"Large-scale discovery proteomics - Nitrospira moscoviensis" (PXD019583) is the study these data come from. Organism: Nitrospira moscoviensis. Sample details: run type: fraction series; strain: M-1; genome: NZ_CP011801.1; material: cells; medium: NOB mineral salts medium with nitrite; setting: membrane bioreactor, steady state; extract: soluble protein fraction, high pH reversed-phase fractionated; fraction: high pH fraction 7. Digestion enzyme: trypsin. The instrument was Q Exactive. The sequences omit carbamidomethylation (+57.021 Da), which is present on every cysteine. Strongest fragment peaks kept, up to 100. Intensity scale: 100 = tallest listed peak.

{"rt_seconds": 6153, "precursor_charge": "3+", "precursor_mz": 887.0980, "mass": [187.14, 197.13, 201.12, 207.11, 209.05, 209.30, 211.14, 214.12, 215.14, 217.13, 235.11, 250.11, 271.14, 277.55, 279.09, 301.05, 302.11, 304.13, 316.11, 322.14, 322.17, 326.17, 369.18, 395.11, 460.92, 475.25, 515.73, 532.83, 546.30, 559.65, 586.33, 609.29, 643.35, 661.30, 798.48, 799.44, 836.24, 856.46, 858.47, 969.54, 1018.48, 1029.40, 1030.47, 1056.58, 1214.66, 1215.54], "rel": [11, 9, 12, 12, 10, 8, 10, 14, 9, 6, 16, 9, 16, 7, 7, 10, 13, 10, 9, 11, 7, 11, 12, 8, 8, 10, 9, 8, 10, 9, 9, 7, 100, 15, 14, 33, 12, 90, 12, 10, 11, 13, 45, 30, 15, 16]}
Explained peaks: y4 = 475.25 | y5 +A = 546.30 | y6 +P = 643.35 | y8 +GV = 799.44 | y9 +G = 856.46 | y10 +L = 969.54 | y11 +S = 1056.58 | b2 +YA = 235.11 | b3 +S = 322.14 | b3-H2O = 304.13 | a2 = 207.11 | int VP = 197.13 | int SL = 201.12 | int NV = 214.12 | int DAE = 316.11
Peptide call: YASLDAEMVANYFQSLGGVPASNVR
Chance of being right: 0.90
Lower-ranked matches: none in contention
Mods: none | Formula: C117H179N31O38S | Matched intensity: 51% | Cleavages seen: 9 of 24 | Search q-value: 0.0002 | From protein: Peptidase C14 caspase domain-containing protein (NITMOv2_3684, A0A0K2GGK9) | Protein positions: 398-422 | Measured neutral mass: 2658.272 Da | Stretches of unproven order: Y1-A2, L4-Q14, G18-V19, S22-R25